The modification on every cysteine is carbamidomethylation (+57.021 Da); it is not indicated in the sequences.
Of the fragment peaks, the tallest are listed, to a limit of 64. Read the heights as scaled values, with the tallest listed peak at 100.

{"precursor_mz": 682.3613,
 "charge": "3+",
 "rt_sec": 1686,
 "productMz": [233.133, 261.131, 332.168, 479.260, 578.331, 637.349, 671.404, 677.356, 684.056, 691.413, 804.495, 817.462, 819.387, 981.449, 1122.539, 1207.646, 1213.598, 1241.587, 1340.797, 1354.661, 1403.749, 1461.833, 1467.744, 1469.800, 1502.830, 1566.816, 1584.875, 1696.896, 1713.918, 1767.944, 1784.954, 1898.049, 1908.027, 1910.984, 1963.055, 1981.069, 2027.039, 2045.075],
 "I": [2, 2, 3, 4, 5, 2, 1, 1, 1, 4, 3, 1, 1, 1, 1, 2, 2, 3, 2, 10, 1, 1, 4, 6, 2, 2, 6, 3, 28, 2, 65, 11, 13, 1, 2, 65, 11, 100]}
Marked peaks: y(4) 479.260, y(5) 578.331, y(6) 691.413, y(7) 804.495, y(12) 1340.797, y(14) 1584.875, y(17) 1898.049, b(2) 261.131, b(3) 332.168, b(11) 1241.587, b(12) 1354.661, b(13) 1467.744, b(14) 1566.816, b(15) 1713.918, b(16) 1784.954, y(15)-NH3 1696.896, y(16)-NH3 1767.944, b(13)-CH4SO 1403.749, b(14)-CH4SO 1502.830, a(2) 233.133, p 2045.075
Rank 1: M(+15.99)LAEDELRD(-18.01)AVLLVFANK (prob. 60%); or M(+15.99)LAED(-18.01)ELRDAVLLVFANK (prob. 20%); or M(+15.99)LAEDE(-18.01)LRDAVLLVFANK (prob. 5%)
Observed mass: 2044.062 Da

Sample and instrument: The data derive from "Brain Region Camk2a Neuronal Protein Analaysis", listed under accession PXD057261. The sample under study is from Mus musculus. Brain tissue sonicated in urea/SDS lysis buffer, lipid and nucleic acid removal, pre-clearing, enrichment of azide-labelled proteins on DBCO agarose beads, digestion, desalting; nanoElute C18 25 cm, 32 min gradient, timsTOF Pro DDA-PASEF. The proteins underwent trypsin digestion. The instrument used was timsTOF Pro.